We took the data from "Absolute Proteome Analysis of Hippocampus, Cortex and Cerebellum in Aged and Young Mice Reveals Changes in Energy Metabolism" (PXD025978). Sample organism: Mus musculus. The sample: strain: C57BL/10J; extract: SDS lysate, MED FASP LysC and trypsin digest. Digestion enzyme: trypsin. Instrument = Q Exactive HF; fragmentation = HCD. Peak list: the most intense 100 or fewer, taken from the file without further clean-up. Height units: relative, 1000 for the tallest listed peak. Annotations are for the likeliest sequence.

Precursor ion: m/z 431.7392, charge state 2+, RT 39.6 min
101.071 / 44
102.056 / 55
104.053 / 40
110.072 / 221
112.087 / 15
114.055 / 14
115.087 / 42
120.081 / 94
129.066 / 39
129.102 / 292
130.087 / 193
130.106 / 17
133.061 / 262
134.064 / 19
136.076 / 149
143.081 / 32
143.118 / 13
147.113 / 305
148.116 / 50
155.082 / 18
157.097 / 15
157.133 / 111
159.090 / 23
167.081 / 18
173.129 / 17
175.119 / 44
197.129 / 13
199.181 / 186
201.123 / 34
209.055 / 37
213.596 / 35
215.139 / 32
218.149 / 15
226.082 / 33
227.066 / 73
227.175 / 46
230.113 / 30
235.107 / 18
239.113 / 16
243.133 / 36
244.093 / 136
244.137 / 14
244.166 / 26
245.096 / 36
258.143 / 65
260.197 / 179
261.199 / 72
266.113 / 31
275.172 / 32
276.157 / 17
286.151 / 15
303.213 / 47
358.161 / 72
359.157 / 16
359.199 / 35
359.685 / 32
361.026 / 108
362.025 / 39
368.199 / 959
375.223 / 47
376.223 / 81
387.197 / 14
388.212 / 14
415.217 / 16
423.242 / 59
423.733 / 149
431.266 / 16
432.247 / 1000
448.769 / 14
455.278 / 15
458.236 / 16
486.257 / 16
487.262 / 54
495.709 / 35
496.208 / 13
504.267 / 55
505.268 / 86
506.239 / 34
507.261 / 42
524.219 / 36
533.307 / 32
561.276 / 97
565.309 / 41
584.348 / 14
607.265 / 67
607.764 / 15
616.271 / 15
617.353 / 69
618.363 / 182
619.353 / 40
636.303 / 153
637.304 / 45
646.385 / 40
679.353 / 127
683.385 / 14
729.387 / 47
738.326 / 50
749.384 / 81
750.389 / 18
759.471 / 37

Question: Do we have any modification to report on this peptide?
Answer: No.

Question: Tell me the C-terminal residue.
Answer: Lysine, symbol K.

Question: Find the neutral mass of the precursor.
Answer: The calculation (m/z − 1.00728) × 2 returns 861.464 Da.

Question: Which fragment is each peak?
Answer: y1 (147.113); y1-H2O (129.102); y1-NH3 (130.087); a2 (199.181); y5 (636.303); y3 (376.223); y6 (749.384); y2-NH3 (258.143); imm E (102.056); b4 (487.262); y1 isotope (148.116); b2 (227.175); y5 isotope (637.304); imm Q (101.071); y4 (507.261); imm M (104.053); y3-NH3 (359.199); y2 (275.172); y6 isotope (750.389); y1-H2O isotope (130.106)

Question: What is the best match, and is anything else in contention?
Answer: LLEMTQK (0.99)
Probably co-isolated: ERTATGLTHIIETRK/4 at m/z 432.25, with b2 (286.151); y2 (303.213); b3 (387.197); b4 (458.236); y4 (533.307); y5 (646.385); b7 (729.387); y6 (759.471)